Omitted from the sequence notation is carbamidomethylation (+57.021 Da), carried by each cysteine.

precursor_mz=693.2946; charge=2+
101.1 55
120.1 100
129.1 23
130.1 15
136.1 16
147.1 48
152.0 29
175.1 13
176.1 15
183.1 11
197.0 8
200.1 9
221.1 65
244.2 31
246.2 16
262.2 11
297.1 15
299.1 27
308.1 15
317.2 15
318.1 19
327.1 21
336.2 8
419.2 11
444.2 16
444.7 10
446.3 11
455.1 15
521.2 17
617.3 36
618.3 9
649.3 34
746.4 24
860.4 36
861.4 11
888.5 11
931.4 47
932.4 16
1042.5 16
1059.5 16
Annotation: nothing assigned
Candidate: no peptide assigned
Observed mass: 1384.575 Da

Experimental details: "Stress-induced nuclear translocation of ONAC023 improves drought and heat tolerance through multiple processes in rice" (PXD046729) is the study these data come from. Organism(s): Oryza sativa. The study asks how the rice NAC transcription factor ONAC023 is moved into the nucleus under drought and heat stress. Anti-FLAG immunoprecipitation followed by mass spectrometry was done on seedlings of a line overexpressing FLAG-tagged ONAC023 and on wild-type seedlings, after drought or heat stress, in two repeats, to find interacting proteins. Sample details: strain: Zhonghua 11 (japonica); material: seedlings; extract: anti-FLAG immunoprecipitation, in-gel trypsin digest. Note that the instrument was LTQ Orbitrap Velos. MS2 resolution: low (0.5 m/z tolerance).